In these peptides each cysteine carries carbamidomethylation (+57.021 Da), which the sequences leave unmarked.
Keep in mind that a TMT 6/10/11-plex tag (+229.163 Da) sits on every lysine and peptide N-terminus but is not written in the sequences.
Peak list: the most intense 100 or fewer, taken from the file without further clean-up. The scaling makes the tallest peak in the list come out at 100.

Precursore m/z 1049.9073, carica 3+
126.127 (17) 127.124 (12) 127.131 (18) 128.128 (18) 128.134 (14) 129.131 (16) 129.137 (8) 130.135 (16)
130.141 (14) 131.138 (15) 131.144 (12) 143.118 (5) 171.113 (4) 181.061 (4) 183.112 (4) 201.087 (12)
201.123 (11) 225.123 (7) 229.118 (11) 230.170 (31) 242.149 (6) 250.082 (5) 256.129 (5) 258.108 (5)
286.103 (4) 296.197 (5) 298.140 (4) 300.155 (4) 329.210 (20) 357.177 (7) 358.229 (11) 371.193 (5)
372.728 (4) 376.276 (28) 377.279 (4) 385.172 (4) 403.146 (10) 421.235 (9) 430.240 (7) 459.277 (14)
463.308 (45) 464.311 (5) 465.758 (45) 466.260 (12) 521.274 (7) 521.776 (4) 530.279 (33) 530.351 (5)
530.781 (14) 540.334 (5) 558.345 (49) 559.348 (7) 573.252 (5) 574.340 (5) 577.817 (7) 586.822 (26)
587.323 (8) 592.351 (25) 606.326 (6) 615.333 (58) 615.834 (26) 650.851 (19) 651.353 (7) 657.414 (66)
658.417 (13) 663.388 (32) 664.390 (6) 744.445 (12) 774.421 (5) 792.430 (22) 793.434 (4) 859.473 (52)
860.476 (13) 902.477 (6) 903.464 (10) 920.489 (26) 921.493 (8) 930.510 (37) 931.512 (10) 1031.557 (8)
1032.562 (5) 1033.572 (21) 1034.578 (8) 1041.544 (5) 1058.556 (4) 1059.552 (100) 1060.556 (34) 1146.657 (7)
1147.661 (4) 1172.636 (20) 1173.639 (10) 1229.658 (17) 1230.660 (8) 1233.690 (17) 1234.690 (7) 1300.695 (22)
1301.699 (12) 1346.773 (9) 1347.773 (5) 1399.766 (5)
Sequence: QTVVSDAELGAVESSVISLLQEAESK
Probability: 99%
Explained intensity: 76%; Cleavages seen: 22 of 25; Order taken from the database: E13-V16
Fragment matches:
126.13  reporter
127.12  reporter
127.13  reporter
128.13  reporter
128.13  reporter
129.13  reporter
129.14  reporter
130.14  reporter
130.14  reporter
131.14  reporter
131.14  reporter
143.12  internal LG-CO
171.11  internal LG
183.11  internal TV-H2O
201.09  internal AE
201.12  internal TV
229.12  internal VE
230.17  intact tag
242.15  internal LQ
258.11  internal QE
300.16  internal ELG
357.18  internal GAVE
358.23  b1
371.19  internal LQE
376.28  y1
377.28  y1 13C
403.15  internal SDAE
459.28  b2
463.31  y2
464.31  y2 13C
530.35  a3
540.33  b3-H2O
558.35  b3
559.35  b3 13C
574.34  y3-H2O
592.35  y3
657.41  b4
658.42  b4 13C
663.39  y4
664.39  y4 13C
744.45  b5
774.42  y5-H2O
792.43  y5
793.43  y5 13C
859.47  b6
860.48  b6 13C
902.48  y6-H2O
903.46  y6-NH3
920.49  y6
921.49  y6 13C
930.51  b7
931.51  b7 13C
1031.56  a8
1032.56  a8 13C
1033.57  y7
1034.58  y7 13C
1041.54  b8-H2O
1059.55  b8
1060.56  b8 13C
1146.66  y8
1147.66  y8 13C
1172.64  b9
1173.64  b9 13C
1229.66  b10
1230.66  b10 13C
1233.69  y9
1234.69  y9 13C
1300.70  b11
1301.70  b11 13C
1346.77  y10
1347.77  y10 13C
1399.77  b12

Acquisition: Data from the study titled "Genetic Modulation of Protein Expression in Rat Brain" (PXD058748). The sample was obtained from Rattus norvegicus. Recorded for this sample: material: whole brain. Digestion enzyme: trypsin. Tandem mass spectra were obtained on Orbitrap Fusion by means of HCD fragmentation.